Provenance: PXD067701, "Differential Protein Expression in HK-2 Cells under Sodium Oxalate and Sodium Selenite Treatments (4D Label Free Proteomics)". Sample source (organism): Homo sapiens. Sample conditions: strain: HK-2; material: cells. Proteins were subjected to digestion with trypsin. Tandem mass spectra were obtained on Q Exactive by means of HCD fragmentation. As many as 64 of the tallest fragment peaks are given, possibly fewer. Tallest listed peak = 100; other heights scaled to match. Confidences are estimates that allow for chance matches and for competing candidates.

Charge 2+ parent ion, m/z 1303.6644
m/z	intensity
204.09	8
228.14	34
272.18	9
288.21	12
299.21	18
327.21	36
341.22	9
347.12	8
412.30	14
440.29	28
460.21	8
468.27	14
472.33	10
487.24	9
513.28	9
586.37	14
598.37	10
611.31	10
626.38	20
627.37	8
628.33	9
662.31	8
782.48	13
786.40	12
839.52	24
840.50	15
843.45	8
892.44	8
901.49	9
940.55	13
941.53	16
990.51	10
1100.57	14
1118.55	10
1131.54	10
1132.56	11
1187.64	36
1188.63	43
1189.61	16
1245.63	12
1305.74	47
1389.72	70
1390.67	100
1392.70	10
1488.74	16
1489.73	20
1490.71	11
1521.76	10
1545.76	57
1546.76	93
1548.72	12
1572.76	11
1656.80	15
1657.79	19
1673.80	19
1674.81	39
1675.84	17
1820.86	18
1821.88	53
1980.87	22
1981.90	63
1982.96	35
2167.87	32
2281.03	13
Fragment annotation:
| m/z | ion |
|---|---|
| 228.14 | b3 |
| 288.21 | y2 |
| 299.21 | a4 |
| 327.21 | b4 |
| 440.29 | b5 |
| 586.37 | y5 |
| 782.48 | y7 |
| 786.40 | b7 |
| 839.52 | y8 |
| 940.55 | y9 |
| 1100.57 | y10 |
| 1118.55 | b10 |
| 1131.54 | y20-H2O++ |
| 1488.74 | y14 |
| 1489.73 | y14 M+1 |
| 1545.76 | y15 |
| 1546.76 | y15 M+1 |
| 1656.80 | y16-NH3 |
| 1673.80 | y16 |
| 1674.81 | y16 M+1 |
Putative IDs: {"GGLVLWC(cam)FQGVSDSC(cam)TGPVNALIR": 0.99}
Modifications: carbamidomethylation on C7 and carbamidomethylation on C15
Molecular formula: C114H180N32O34S2
Error: +13.9 ppm
Bonds covered: 13 of 23
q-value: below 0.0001
Protein: Signal recognition particle receptor subunit alpha (SRPRA, P08240)
Position in protein: 11-34
Taxon: Homo sapiens
Precursor neutral mass: 2605.314 Da
Order not shown by the fragments: G1-L3, W6-C7, V11-S14, P18-V19, N20-L22, I23-R24